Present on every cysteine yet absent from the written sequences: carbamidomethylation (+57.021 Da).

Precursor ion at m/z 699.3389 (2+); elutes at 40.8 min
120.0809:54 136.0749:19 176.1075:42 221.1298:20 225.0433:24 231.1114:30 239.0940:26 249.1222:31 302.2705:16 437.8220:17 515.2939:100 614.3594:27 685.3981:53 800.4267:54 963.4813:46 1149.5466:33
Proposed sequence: FTGEYDAVPATAR
Posterior probability: 0.99
PTMs: none
Chemical formula: C62H92N16O21
Theoretical neutral mass: 1396.6623 Da
Explained intensity: 79%
Bonds covered: 6 of 12
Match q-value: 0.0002
Source protein: Aconitate hydratase, mitochondrial (acoA, Q4WLN1)
Position in protein: 641-653
Protein's organism: Aspergillus fumigatus
Observed mass: 1396.663 Da
Fragment assignments:
  120.0809 F immonium
  136.0749 Y immonium
  221.1298 a2
  231.1114 b2-H2O
  249.1222 b2
  515.2939 y5
  614.3594 y6
  685.3981 y7
  800.4267 y8
  963.4813 y9
  1149.5466 y11

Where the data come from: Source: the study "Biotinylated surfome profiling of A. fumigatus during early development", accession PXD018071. Sample source (organism): Aspergillus fumigatus CEA10. Peptides were generated by digestion with trypsin. Mass spectrometer used: Q Exactive HF.